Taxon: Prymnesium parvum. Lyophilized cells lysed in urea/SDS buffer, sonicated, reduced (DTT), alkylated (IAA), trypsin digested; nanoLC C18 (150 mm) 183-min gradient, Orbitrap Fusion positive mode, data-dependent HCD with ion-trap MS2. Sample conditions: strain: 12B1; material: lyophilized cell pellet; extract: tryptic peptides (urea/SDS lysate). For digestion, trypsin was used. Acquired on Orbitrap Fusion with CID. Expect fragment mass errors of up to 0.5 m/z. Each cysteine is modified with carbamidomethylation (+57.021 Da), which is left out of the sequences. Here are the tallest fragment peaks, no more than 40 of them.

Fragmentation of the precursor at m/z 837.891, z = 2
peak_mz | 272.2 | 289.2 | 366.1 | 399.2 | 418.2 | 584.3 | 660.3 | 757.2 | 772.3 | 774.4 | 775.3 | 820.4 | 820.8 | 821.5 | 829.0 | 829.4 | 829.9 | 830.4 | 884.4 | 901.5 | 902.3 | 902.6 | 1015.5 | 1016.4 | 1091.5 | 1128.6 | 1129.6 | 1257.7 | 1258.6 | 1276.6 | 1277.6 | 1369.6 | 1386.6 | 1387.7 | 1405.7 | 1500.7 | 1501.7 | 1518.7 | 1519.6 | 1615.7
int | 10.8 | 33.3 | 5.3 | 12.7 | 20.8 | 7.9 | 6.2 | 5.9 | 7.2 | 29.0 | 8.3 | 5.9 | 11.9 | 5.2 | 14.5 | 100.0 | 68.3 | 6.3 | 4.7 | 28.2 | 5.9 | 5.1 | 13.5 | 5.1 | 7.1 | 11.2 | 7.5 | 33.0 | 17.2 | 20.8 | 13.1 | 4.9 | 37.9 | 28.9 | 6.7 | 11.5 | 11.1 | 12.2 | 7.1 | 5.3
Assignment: RLEANGMENIEENR [0.99]
PTMs: none
Molecular formula: C66H111N23O26S
Explained intensity: 62%
Backbone bonds with an ion: 11 of 13
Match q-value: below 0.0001
Protein's organism: Prymnesium parvum
Precursor neutral mass: 1673.767 Da
What each peak is:
m/z 1386.6: b(12)
m/z 289.2: y(2)
m/z 1257.7: b(11)
m/z 774.4: y(6)
m/z 1387.7: b(12) 13C
m/z 901.5: b(8)
m/z 418.2: y(3)
m/z 1276.6: y(11)
m/z 829.0: parent-H2O++
m/z 1015.5: b(9)
m/z 1277.6: y(11) 13C
m/z 399.2: b(3)
m/z 1518.7: y(13)
m/z 1500.7: b(13)
m/z 1128.6: b(10)
m/z 272.2: y(2)-NH3
m/z 775.3: y(6) 13C
m/z 584.3: b(5)
m/z 1129.6: b(10) 13C
m/z 772.3: b(7)
m/z 1519.6: y(13) 13C
m/z 1091.5: y(9)
m/z 1405.7: y(12)
m/z 660.3: y(5)
m/z 757.2: y(6)-NH3
m/z 1369.6: b(12)-NH3
m/z 884.4: b(8)-NH3